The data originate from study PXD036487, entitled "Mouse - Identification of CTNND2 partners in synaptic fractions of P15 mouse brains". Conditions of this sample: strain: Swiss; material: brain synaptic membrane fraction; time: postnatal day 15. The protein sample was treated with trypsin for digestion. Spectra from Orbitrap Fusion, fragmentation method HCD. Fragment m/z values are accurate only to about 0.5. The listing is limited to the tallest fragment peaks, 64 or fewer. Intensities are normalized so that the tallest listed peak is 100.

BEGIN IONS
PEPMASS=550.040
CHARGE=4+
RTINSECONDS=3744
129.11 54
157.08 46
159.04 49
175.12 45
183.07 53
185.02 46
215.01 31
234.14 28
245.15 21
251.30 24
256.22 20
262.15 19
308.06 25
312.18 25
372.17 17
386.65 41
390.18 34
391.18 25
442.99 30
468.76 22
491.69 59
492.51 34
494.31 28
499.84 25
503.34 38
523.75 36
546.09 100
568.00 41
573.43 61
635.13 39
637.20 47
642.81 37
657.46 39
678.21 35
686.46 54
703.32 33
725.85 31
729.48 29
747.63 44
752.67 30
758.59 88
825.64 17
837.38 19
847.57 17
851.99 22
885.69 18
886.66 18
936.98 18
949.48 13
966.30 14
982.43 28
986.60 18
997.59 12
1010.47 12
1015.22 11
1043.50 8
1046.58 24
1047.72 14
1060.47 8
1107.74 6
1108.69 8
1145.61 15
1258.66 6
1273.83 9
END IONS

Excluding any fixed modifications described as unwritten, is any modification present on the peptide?
No modification to report.

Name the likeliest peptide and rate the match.
LNPWADKVKVPDMAEIQSR
Match probability: 99%

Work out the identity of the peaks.
157.08 is y1-H2O+; 159.04 is Imm-W; 175.12 is y1+; 245.15 is y2-NH3+; 256.22 is b4++; 262.15 is y2+; 308.06 is b3-NH3+; 372.17 is y3-H2O+; 390.18 is y3+; 494.31 is b4-NH3+; 503.34 is y4+; 523.75 is y9++; 573.43 is y10++; 637.20 is y11++; 657.46 is y17+++; 703.32 is y6+; 747.63 is b13++; 825.64 is b7+; 936.98 is y16++; 949.48 is y8+; 1046.58 is y9+; 1047.72 is y9+ isotope; 1145.61 is y10+; 1273.83 is y11+